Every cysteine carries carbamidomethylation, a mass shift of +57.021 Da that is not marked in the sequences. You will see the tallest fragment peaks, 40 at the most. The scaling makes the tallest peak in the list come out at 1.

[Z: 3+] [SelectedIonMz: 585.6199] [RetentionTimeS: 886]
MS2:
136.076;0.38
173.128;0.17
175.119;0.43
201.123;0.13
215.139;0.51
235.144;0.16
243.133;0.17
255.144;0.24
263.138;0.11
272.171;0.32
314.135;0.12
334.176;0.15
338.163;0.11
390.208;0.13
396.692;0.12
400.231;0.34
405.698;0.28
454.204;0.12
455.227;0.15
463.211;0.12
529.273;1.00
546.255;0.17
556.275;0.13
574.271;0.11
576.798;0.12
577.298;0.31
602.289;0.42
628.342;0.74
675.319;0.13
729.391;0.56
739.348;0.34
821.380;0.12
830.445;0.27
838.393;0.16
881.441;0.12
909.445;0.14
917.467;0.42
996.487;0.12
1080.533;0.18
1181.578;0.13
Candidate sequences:
  LEGHHTYSTTVEQPR 99%
Mods: none
Molecular formula: C75H115N23O26
Theoretical neutral mass: 1753.8384 Da
Precursor mass error: -0.3 ppm
Matched intensity: 69%
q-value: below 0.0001
Taxon: Frankia alni
Observed mass: 1753.838 Da
Stretches of unproven order: G3-H5
Peaks accounted for:
| m/z | ion |
|---|---|
| 529.273 | y4 |
| 628.342 | y5 |
| 729.391 | y6 |
| 215.139 | a2 |
| 175.119 | y1 |
| 917.467 | y8 |
| 136.076 | immonium Y |
| 400.231 | y3 |
| 272.171 | y2 |
| 830.445 | y7 |
| 255.144 | y2-NH3 |
| 1080.533 | y9 |
| 243.133 | b2 |
| 173.128 | int(TV-CO) |
| 838.393 | b7 |
| 675.319 | b6 |
| 1181.578 | y10 |
| 201.123 | int(TV) |
| 463.211 | b8 2+ |
| 821.380 | y14 2+ |
| 454.204 | b8-H2O 2+ |
| 338.163 | b6 2+ |
| 574.271 | b5 |

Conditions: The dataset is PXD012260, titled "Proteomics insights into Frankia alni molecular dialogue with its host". The sample analysed here came from Frankia alni ACN14a. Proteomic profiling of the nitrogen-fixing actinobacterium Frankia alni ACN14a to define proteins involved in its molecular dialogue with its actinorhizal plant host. Sample conditions: strain: ACN14a. Enzyme used for proteolysis: trypsin. Which instrument? Q Exactive.